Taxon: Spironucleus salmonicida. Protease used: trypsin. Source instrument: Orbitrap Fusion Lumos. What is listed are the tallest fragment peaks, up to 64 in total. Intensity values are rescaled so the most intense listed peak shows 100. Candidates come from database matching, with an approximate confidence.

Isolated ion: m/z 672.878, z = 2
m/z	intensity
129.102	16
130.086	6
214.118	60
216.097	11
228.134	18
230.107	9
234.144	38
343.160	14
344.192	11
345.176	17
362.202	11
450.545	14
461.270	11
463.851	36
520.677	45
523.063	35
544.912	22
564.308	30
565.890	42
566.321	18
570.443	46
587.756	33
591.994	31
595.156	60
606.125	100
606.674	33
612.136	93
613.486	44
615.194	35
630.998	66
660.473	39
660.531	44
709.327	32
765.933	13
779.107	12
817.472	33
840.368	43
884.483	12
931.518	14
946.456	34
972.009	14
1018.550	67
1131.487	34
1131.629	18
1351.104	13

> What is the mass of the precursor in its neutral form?
Mass (neutral) 1343.741 Da, computed as (m/z − 1.00728) × 2.

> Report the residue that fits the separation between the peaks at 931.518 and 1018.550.
Difference 87.032, in line with serine (S) (residue mass 87.032).

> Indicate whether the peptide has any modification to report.
No.

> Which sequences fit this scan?
1. VNLSNDKLVQSK (secure, 99%)

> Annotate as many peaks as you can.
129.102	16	y1-H2O+
130.086	6	y1-NH3+
214.118	60	b2+
216.097	11	none
228.134	18	none
230.107	9	none
234.144	38	y2+
343.160	14	none
344.192	11	y3-H2O+
345.176	17	y3-NH3+
362.202	11	y3+
450.545	14	none
461.270	11	y4+
463.851	36	none
520.677	45	none
523.063	35	none
544.912	22	none
564.308	30	none
565.890	42	none
566.321	18	y10++
570.443	46	none
587.756	33	none
591.994	31	none
595.156	60	none
606.125	100	none
606.674	33	none
612.136	93	none
613.486	44	none
615.194	35	none
630.998	66	none
660.473	39	none
660.531	44	none
709.327	32	none
765.933	13	none
779.107	12	none
817.472	33	y7+
840.368	43	none
884.483	12	b8+
931.518	14	y8+
946.456	34	none
972.009	14	none
1018.550	67	y9+
1131.487	34	none
1131.629	18	y10+
1351.104	13	none

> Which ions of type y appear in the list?
y2, y3, y4, y7, y8, y9 and y10.

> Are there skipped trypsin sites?
1: after K7.

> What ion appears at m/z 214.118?
Assignment for m/z 214.118: b2+, i.e. the first 2 residues (VN), charge 1+.